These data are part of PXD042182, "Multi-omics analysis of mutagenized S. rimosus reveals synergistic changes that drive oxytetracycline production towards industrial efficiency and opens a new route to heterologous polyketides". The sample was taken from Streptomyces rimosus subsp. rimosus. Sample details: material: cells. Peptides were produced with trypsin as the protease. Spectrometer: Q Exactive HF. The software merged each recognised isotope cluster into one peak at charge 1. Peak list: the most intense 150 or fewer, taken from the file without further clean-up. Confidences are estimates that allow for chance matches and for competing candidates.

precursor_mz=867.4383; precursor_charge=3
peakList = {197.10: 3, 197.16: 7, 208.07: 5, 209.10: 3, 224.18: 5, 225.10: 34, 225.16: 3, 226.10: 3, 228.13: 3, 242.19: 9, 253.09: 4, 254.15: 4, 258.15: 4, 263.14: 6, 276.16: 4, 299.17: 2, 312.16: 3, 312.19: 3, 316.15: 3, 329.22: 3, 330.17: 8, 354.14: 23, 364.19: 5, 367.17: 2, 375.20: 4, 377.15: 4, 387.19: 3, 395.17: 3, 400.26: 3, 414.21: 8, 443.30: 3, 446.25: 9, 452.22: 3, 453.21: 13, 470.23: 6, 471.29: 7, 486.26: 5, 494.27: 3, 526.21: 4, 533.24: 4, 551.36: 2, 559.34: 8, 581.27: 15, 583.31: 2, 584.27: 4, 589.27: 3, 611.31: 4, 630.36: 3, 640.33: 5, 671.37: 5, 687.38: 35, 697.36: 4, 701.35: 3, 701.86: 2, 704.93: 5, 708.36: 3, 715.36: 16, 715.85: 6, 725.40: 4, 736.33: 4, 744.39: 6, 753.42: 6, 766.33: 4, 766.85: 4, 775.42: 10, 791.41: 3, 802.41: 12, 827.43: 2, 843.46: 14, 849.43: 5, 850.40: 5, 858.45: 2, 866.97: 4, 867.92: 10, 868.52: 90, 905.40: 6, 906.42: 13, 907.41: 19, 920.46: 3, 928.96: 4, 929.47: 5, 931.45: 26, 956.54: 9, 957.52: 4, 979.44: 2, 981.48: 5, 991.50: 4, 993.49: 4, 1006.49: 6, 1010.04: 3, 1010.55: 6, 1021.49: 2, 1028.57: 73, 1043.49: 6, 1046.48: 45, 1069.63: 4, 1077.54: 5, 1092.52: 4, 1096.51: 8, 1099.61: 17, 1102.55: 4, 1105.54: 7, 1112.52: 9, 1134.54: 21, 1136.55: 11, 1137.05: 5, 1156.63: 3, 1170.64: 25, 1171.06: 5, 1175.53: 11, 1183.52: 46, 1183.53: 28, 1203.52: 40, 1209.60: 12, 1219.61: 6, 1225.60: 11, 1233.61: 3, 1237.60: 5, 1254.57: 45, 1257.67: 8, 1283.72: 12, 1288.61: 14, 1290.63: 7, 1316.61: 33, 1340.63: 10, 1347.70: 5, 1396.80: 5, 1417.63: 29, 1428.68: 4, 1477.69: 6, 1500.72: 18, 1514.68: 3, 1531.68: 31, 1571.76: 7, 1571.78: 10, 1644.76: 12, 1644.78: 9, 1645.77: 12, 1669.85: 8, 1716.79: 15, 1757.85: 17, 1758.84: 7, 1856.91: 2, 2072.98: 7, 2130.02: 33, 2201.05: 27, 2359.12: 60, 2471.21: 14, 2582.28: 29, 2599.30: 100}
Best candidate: KLSAAGSEVLLNYAHDEDGALAAER, high
PTMs: none; Elemental formula: C111H178N32O40; Error: +2.0 ppm; Intensity explained: 33%; Bond coverage: 20 of 24; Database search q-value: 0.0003; From protein: Enoyl-[acyl-carrier-protein] reductase (NADPH) FabL (fabL1, A0ABY3YTR7); Organism: Streptomyces rimosus
Ion assignments: 2359.12 -> y23, 1046.48 -> y10, 1254.57 -> y12, 687.38 -> y7, 2130.02 -> y20, 1531.68 -> y14, 1417.63 -> y13, 1183.53 -> y11, 2201.05 -> y21, 931.45 -> y9, 1757.85 -> y16, 843.46 -> b9, 802.41 -> y8, 1644.76 -> y15, 1645.77 -> y15 isotope, 1136.55 -> y22++, 956.54 -> b10, 242.19 -> b2, 1669.85 -> b16, 2072.98 -> y19, 471.29 -> b5, 744.39 -> b8, 1137.05 -> y22++ isotope, 364.19 -> b8-NH3++, 224.18 -> b2-H2O, 1171.06 -> y23-H2O++, 1092.52 -> y21-NH3++, 375.20 -> y3, 766.33 -> y14++, 1069.63 -> b11, 928.96 -> y17++, 993.49 -> y18++, 920.46 -> y17-NH3++, 225.16 -> b2-NH3, 329.22 -> b3, 400.26 -> b4, 312.19 -> b3-NH3, 443.30 -> a5, 630.36 -> y6, 316.15 -> internal SEV, 1021.49 -> b20++, 299.17 -> b7-H2O++, 1856.91 -> y17